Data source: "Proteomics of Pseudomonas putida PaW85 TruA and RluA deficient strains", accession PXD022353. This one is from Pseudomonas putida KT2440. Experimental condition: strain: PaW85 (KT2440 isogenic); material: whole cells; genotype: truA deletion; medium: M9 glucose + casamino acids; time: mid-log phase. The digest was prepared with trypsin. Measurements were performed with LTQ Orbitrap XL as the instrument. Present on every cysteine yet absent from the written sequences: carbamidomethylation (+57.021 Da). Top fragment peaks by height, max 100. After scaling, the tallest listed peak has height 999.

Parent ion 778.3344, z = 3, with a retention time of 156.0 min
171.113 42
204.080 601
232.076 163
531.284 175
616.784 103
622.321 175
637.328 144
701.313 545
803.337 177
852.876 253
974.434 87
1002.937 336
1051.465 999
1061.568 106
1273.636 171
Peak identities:
mz,ion
616.784,y10++
803.337,y13++
852.876,y14++
974.434,y16++
1002.937,y17++
1051.465,y18++
701.313,y18+++
232.076,b2
204.080,a2
First choice: CAPGGWVEEDGEEDADRWVR
Conf.: 90%
Chemical formula: C98H141N29O36S
Matched intensity: 80%
Cleavages seen: 6 of 19
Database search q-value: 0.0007
Protein match: Uncharacterized protein (PP_1523, Q88MP7)
Location: 92-111
Organism: Pseudomonas putida
Neutral mass: 2331.981 Da
Residues the ladder does not order: C1-A2, G5-W6, E8-D10, G11-R20